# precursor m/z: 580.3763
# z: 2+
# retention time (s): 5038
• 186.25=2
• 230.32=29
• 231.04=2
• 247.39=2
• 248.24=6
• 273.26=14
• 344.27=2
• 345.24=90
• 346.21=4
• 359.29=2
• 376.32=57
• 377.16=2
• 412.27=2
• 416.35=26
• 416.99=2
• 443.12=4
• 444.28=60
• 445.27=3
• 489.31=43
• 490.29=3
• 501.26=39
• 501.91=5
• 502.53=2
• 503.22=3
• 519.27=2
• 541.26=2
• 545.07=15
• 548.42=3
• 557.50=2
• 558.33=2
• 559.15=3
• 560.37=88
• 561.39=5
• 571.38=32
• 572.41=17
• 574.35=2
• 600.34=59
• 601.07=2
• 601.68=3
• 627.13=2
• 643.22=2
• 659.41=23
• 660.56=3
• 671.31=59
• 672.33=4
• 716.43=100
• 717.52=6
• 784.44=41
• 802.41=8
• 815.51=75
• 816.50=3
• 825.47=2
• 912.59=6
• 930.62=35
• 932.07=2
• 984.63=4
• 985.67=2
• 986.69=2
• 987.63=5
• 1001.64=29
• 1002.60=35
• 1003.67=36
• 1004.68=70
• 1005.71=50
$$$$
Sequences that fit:
  (tmt)-DVGVALK(tmt) 0.99
Modifications: a TMT 6/10/11-plex tag on the N-terminus and a TMT 6/10/11-plex tag on K7
Intensity explained: 66%
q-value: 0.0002
Protein match: Tryptophanase (PAPYR_1484, A0ABQ8UYJ3)
Residues: 354-360
Taxon: Paratrimastix pyriformis
Observed mass: 1158.738 Da
Order not fixed by the main ion series: none
Peak annotations:
376.32: y(1)+
489.31: y(2)+
560.37: y(3)+
659.41: y(4)+
716.43: y(5)+
815.51: y(6)+
345.24: b(1)+
444.28: b(2)+
501.26: b(3)+
600.34: b(4)+
671.31: b(5)+
784.44: b(6)+
416.35: a(2)+
571.38: precursor-H2O++
377.16: y(1)+ isotope
445.27: b(2)+ isotope
490.29: y(2)+ isotope
561.39: y(3)+ isotope
660.56: y(4)+ isotope
672.33: b(5)+ isotope
717.52: y(5)+ isotope
816.50: y(6)+ isotope

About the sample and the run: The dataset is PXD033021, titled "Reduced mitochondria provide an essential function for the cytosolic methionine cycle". Taxonomy: Paratrimastix pyriformis. The enzyme used for digestion was trypsin. MS instrument: Orbitrap Fusion | fragmentation: CID. Low-resolution MS/MS; allow 0.5 m/z on fragment masses.